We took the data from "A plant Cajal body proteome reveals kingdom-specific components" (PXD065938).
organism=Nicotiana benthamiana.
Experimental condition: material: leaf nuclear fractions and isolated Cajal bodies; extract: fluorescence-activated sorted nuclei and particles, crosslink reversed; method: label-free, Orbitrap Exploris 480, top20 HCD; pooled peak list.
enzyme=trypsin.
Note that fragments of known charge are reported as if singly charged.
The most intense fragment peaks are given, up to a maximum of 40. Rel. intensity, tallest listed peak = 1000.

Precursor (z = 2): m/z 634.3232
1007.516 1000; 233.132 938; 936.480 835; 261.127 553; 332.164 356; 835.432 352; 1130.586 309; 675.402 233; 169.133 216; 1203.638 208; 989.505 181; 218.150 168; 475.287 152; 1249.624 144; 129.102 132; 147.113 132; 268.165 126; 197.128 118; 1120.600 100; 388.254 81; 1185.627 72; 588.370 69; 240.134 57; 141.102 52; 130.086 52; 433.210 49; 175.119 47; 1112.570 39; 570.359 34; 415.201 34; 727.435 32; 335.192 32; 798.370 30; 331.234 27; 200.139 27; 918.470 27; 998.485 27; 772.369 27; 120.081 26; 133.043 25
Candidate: M(+15.99)LATC(+57.02)SLSGIAK
Match confidence: firm, 99%
Other contenders: nothing close
PTMs: oxidation on M1 and carbamidomethylation on C5
Chemical formula: C52H94N14O18S2
Theoretical neutral mass: 1266.6312 Da
Explained intensity: 81%
Bonds covered: 11 of 11
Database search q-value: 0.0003
Precursor neutral mass: 1266.632 Da
Fragment assignments:
1007.516	y10
233.132	a2
936.480	y9
261.127	b2
332.164	b3
835.432	y8
675.402	y7
989.505	y10-H2O
218.150	y2
475.287	y5
129.102	y1-H2O
147.113	y1
268.165	b3-CH4SO
197.128	b2-CH4SO
1120.600	y11
388.254	y4
588.370	y6
130.086	y1-NH3
433.210	b4
570.359	y6-H2O
415.201	b4-H2O
331.234	y3
200.139	y2-H2O
918.470	y9-H2O
133.043	immonium C(cam)